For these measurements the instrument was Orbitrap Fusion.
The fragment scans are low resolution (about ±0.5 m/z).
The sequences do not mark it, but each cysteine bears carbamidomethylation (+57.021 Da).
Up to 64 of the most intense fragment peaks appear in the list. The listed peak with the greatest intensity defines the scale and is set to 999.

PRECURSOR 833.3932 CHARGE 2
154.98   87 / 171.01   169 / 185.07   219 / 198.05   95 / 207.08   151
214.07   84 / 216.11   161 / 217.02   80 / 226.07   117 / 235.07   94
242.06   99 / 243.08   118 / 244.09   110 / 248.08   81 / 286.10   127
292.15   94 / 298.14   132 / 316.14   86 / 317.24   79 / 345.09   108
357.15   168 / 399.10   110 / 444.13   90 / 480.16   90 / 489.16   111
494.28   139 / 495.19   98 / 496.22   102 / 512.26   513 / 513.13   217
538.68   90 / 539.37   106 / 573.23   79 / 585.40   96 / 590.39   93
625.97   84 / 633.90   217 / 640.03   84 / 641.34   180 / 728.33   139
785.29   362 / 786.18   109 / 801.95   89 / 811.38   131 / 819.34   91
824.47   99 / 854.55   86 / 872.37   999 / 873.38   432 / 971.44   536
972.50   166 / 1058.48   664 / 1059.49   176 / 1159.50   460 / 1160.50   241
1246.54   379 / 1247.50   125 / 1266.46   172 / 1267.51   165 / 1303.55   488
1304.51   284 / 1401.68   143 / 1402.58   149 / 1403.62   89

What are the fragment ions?
185.07 (y1+), 198.05 (b3-H2O+), 216.11 (b3+), 298.14 (y2-H2O+), 316.14 (y2+), 345.09 (b4-H2O+), 489.16 (b6-H2O+), 494.28 (y4-H2O+), 512.26 (y4+), 513.13 (y4+ isotope), 641.34 (y5+), 728.33 (y6+), 785.29 (y7+), 786.18 (y7+ isotope), 824.47 (p-H2O++), 872.37 (y8+), 873.38 (y8+ isotope), 971.44 (y9+), 972.50 (y9+ isotope), 1058.48 (y10+), 1059.49 (y10+ isotope), 1159.50 (y11+), 1160.50 (y11+ isotope), 1246.54 (y12+), 1247.50 (y12+ isotope), 1303.55 (y13+), 1304.51 (y13+ isotope)

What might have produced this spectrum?
- GASFGSTSVSGSEPVMR[Label:13C(6)15N(4)]: 99%

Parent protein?
Stonin-2 (STON2, Q8WXE9), residues 760 to 776.

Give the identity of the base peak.
m/z 872.37, ion y8+, the last 8 residues (SGSEPVMR), charge 1+.

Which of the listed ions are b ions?
b3.

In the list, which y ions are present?
y1, y2, y4, y5, y6, y7, y8, y9, y10, y11, y12 and y13.